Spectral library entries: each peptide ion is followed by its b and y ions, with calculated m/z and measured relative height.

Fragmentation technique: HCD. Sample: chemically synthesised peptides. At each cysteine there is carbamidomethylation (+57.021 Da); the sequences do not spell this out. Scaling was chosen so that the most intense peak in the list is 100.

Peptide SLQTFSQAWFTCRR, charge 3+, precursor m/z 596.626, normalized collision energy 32
175.119; 5 [y1] | 201.123; 16 [b2] | 329.182; 4 [b3]
463.227; 4 [y6^2+] | 498.745; 6 [y7^2+] | 562.775; 8 [y8^2+]
606.291; 38 [y9^2+] | 679.825; 40 [y10^2+] | 730.349; 100 [y11^2+]
794.378; 98 [y12^2+]

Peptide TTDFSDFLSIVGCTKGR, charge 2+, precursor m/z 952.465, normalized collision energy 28
175.119; 12 [y1] | 203.103; 6 [b2] | 232.140; 11 [y2]
318.130; 12 [b3] | 461.283; 11 [y4] | 621.314; 9 [y5]
667.257; 12 [b6] | 678.335; 91 [y6] | 720.369; 8 [y13^2+]
777.404; 78 [y7] | 793.903; 38 [y14^2+] | 814.325; 8 [b7]
851.417; 40 [y15^2+] | 890.488; 37 [y8] | 927.409; 12 [b8]
977.520; 100 [y9] | 1090.604; 46 [y10] | 1237.672; 27 [y11]
1352.699; 13 [y12] | 1439.731; 24 [y13]

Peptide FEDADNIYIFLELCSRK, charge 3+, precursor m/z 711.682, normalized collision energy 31
147.113; 20 [y1] | 277.118; 66 [b2] | 303.214; 5 [y2]
390.246; 8 [y3] | 392.145; 36 [b3] | 526.781; 15 [y8^2+]
550.277; 26 [y4] | 583.324; 8 [y9^2+] | 663.361; 29 [y5]
664.855; 35 [y10^2+] | 721.397; 6 [y11^2+] | 778.419; 26 [y12^2+]
792.403; 40 [y6] | 835.932; 21 [y13^2+] | 871.451; 20 [y14^2+]
905.487; 35 [y7] | 928.964; 100 [y15^2+] | 993.485; 25 [y16^2+]
993.967; 36 [b16^2+] | 1052.556; 58 [y8] | 1165.640; 37 [y9]
1328.703; 49 [y10]

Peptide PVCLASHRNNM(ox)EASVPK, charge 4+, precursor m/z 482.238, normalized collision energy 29
147.113; 28 [y1] | 197.128; 25 [b2] | 244.166; 100 [y2]
357.159; 10 [b3] | 383.189; 21 [b7^2+] | 430.266; 15 [y4]
432.869; 44 [b11^3+] | 433.547; 30 [y11^3+] | 461.240; 14 [b8^2+]
470.243; 100 [b4] | 475.884; 69 [b12^3+] | 499.563; 21 [b13^3+]
501.303; 25 [y5] | 523.932; 11 [y14^3+] | 528.573; 20 [b14^3+]
541.280; 11 [b5] | 575.283; 36 [b10^2+] | 577.275; 70 [y15^3+]
581.288; 20 [y10^2+] | 610.298; 55 [y16^3+] | 630.346; 29 [y6]
649.817; 16 [y11^2+] | 693.333; 23 [y12^2+] | 713.322; 16 [b12^2+]
728.852; 22 [y13^2+] | 748.840; 11 [b13^2+] | 765.371; 29 [b7]
785.394; 11 [y14^2+] | 792.356; 34 [b14^2+] | 865.409; 13 [y15^2+]

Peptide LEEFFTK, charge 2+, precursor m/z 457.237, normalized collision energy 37
147.113; 52 [y1] | 243.134; 44 [b2] | 248.160; 100 [y2]
395.229; 66 [y3] | 542.297; 32 [y4] | 671.340; 29 [y5]
800.383; 28 [y6]

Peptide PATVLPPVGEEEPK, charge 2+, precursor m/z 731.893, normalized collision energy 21
169.097; 3 [b2] | 244.166; 2 [y2] | 270.145; 6 [b3]
369.213; 18 [b4] | 482.297; 57 [b5] | 491.248; 3 [y9^2+]
502.251; 1 [y4] | 547.790; 1 [y10^2+] | 579.350; 2 [b6]
647.848; 2 [y12^2+] | 683.367; 1 [y13^2+] | 688.315; 1 [y6]
775.471; 1 [b8] | 884.436; 3 [y8] | 961.535; 1 [b10]
981.489; 100 [y9] | 1094.573; 15 [y10] | 1193.641; 3 [y11]
1219.620; 2 [b12] | 1294.689; 4 [y12] | 1365.726; 1 [y13]